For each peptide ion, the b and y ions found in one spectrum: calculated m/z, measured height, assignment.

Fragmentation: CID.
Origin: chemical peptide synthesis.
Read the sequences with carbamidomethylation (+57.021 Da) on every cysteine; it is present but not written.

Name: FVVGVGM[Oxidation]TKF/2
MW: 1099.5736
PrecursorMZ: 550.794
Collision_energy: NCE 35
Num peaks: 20
166.0863 11 y1
247.1441 60 b2
294.1812 5 y2
346.2125 23 b3
395.2289 6 y3
403.2340 28 b4
427.7257 48 y8++
468.2546 40 b9++
477.2599 3 y9++
502.3024 52 b5
542.2643 19 y4
559.3239 2 b6
599.2858 69 y5
698.3542 14 y6
706.3593 7 b7
755.3756 73 y7
807.4069 17 b8
854.4440 100 y8
935.5019 46 b9
953.5125 2 y9

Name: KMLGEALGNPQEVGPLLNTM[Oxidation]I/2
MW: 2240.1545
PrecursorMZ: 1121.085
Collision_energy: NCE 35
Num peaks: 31
380.1850 3 y3
494.2279 5 y4
559.2908 3 b5
607.3120 6 y5
630.3279 4 b6
743.4120 15 b7
800.4335 8 b8
817.4488 15 y7
874.4703 68 y8
914.4764 47 b9
931.4957 4 b18++
973.5387 21 y9
982.0195 8 b19++
1011.5292 2 b10
1055.5372 12 b20++
1102.5813 6 y10
1139.5878 10 b11
1230.6399 1 y11
1268.6304 22 b12
1327.6926 52 y12
1367.6987 100 b13
1424.7202 20 b14
1441.7356 4 y13
1498.7570 12 y14
1611.8411 3 y15
1634.8571 13 b16
1682.8782 3 y16
1747.9412 22 b17
1861.9840 7 b18
1868.9423 2 y18
1963.0317 2 b19

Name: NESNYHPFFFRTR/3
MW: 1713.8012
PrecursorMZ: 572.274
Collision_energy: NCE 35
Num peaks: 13
175.1190 2 y1
216.6375 3 y3++
244.0928 7 b2
331.1248 1 b3
485.7665 12 y7++
554.2960 30 y8++
608.2311 2 b5
635.8276 11 y9++
692.8491 21 y10++
736.3651 100 y11++
745.2900 3 b6
800.8864 6 y12++
970.5258 1 y7

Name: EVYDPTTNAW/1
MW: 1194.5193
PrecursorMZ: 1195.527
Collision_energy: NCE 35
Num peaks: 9
491.2249 2 y4
507.2086 1 b4
689.3253 40 y6
705.3090 5 b6
804.3522 19 y7
806.3567 14 b7
920.3996 22 b8
967.4156 12 y8
991.4367 100 b9

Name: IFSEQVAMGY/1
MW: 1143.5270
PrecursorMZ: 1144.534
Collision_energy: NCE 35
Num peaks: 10
477.2344 1 b4
540.2487 3 y5
605.2930 7 b5
668.3073 7 y6
704.3614 26 b6
775.3985 40 b7
797.3498 2 y7
884.3818 3 y8
906.4390 100 b8
963.4604 48 b9

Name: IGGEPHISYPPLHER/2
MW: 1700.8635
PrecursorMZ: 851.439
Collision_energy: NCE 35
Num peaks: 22
304.1616 1 y2
441.2205 4 y3
591.2885 12 b6
624.8278 3 y10++
651.3573 7 y5
673.3542 60 y11++
704.3726 32 b7
737.8755 1 y12++
748.4100 100 y6
766.3862 8 y13++
791.4046 12 b8
794.8970 6 y14++
911.4734 25 y7
954.4680 43 b9
998.5054 82 y8
1051.5208 3 b10
1111.5895 33 y9
1248.6484 5 y10
1261.6576 5 b12
1345.7012 9 y11
1398.7164 3 b13
1527.7590 5 b14

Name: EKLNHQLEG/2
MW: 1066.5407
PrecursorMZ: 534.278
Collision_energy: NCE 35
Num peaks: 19
205.0819 7 y2
243.1396 8 b4++
258.1448 5 b2
318.1660 7 y3
349.1668 2 y6++
371.2289 10 b3
375.6983 2 b6++
405.7089 7 y7++
432.2403 18 b7++
446.2245 14 y4
469.7563 27 y8++
485.2718 7 b4
496.7616 100 b8++
583.2834 17 y5
622.3307 26 b5
697.3264 15 y6
750.3893 16 b6
810.4105 28 y7
863.4734 33 b7

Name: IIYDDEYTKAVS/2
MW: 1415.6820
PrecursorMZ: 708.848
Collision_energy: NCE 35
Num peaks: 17
227.1754 1 b2
404.2504 2 y4
505.2657 2 b4
571.2742 12 b9++
595.7642 2 y10++
606.7928 81 b10++
620.2926 2 b5
656.3270 100 b11++
668.3614 1 y6
749.3352 2 b6
912.3986 4 b7
1013.4462 3 b8
1027.4579 2 y9
1141.5411 8 b9
1190.5211 7 y10
1212.5782 45 b10
1311.6467 1 b11

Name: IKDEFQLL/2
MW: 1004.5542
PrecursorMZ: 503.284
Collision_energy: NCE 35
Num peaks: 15
242.1863 26 b2
243.6316 3 b4++
245.1860 52 y2
357.2133 6 b3
373.2445 22 y3
381.1951 12 b6++
437.7371 94 b7++
486.2558 29 b4
520.3130 22 y4
633.3243 51 b5
649.3555 2 y5
761.3828 100 b6
764.3825 29 y6
874.4669 97 b7
892.4775 11 y7

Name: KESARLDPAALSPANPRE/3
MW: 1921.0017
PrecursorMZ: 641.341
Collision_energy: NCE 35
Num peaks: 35
304.1616 1 y2
342.1772 18 y6++
343.2032 1 b6++
385.6932 8 y7++
401.2143 36 y3
442.2352 1 y8++
484.7616 8 b9++
515.2573 7 y4
520.2802 30 b10++
561.7988 26 y11++
572.3151 3 b5
576.8222 46 b11++
586.2944 13 y5
619.3122 3 y12++
620.3383 76 b12++
668.8646 3 b13++
675.8542 2 y13++
683.3471 100 y6
685.3992 5 b6
704.3832 4 b14++
753.9048 2 y14++
761.4046 9 b15++
770.3792 48 y7
800.4261 24 b7
809.9310 3 b16++
832.9394 9 y16++
883.4632 11 y8
887.9816 17 b17++
897.4789 34 b8
954.5003 5 y9
968.5160 3 b9
1039.5531 6 b10
1122.5902 14 y11
1152.6372 5 b11
1239.6692 3 b12